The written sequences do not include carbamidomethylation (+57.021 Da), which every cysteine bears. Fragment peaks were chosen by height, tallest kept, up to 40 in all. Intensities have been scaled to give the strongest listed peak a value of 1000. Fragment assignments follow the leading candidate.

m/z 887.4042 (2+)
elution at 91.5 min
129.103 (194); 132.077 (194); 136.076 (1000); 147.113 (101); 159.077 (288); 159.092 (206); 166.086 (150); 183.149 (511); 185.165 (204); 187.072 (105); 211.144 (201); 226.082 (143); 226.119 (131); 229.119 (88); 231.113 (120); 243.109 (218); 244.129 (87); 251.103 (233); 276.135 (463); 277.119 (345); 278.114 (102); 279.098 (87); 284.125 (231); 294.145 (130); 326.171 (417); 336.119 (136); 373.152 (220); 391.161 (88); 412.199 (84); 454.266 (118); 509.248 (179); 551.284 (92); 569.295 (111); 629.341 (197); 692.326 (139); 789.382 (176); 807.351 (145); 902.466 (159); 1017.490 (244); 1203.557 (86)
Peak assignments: y1 +F = 166.09; y2 +Q = 294.15; b2 +DA = 187.07; b3 +P = 284.13; b11 = 1203.56; y2-H2O = 276.14; y2-NH3 = 277.12; y3-NH3 = 391.16; a2 = 159.08; internal-PID = 326.17; internal-DGY = 336.12; internal-PIDK = 454.27; internal-PIDKD = 569.30; Y immonium = 136.08
Suggested sequence: DAPIDKDGYLDYNQF (highly likely, 90%)
Precursor error: +2.5 ppm; Intensity explained: 45%; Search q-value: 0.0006; Precursor neutral mass: 1772.794 Da; Order not shown by the fragments: D1-A2, I4-D11, Y12-N13

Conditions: Recorded for this sample: organism: Montipora capitata; material: coral tissue and skeletal matrix. Cleavage enzyme: trypsin. The instrument was Q Exactive, and the fragmentation method was HCD.